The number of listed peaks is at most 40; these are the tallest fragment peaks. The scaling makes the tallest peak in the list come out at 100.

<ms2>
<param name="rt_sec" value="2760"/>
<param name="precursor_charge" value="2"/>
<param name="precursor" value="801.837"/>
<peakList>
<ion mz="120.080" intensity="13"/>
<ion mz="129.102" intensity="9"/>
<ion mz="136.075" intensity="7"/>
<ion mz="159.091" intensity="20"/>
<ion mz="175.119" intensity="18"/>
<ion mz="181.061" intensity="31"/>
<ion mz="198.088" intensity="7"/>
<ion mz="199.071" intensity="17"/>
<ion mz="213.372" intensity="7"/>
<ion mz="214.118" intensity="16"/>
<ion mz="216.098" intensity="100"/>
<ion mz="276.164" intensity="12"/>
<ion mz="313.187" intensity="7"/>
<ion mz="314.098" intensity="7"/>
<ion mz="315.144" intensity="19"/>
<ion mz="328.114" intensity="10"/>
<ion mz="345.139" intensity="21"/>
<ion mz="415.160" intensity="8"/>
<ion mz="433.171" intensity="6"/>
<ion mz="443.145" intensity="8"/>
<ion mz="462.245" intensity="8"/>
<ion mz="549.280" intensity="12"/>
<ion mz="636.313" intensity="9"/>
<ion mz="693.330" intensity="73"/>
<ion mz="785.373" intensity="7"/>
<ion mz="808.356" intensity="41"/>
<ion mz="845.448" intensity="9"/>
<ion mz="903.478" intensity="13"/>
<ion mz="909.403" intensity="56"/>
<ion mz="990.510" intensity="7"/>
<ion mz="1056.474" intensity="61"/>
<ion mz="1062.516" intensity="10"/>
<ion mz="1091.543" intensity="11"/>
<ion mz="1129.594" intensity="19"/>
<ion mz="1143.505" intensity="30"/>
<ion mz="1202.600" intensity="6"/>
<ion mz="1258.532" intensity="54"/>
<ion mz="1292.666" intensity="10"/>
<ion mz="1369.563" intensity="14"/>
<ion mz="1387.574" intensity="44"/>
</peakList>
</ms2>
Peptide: SQEN(+0.98)SFTDGSSWTR, probability 0.99
Monoisotopic mass: 1601.6594 Da
Bonds covered: 12 of 13
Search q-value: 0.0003
Precursor neutral mass: 1601.659 Da
Annotated peaks: y1 +R (175.119) | y2 +T (276.164) | y3 +W (462.245) | y4 +S (549.280) | y5 +S (636.313) | y6 +G (693.330) | y7 +D (808.356) | y8 +T (909.403) | y9 +F (1056.474) | y10 +S (1143.505) | y11 +N(+0.98) (1258.532) | y12 +E (1387.574) | b2 +SQ (216.098) | b3 +E (345.139) | y12-H2O (1369.563) | b2-H2O (198.088) | b2-NH3 (199.071) | b3-NH3 (328.114) | b4-NH3 (443.145) | Imm-F (120.080) | Imm-W (159.091)

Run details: The sample material stems from Maribacter sp. MAR_2009_72. The protease used was trypsin. Note that the data were acquired on Q Exactive HF with HCD fragmentation.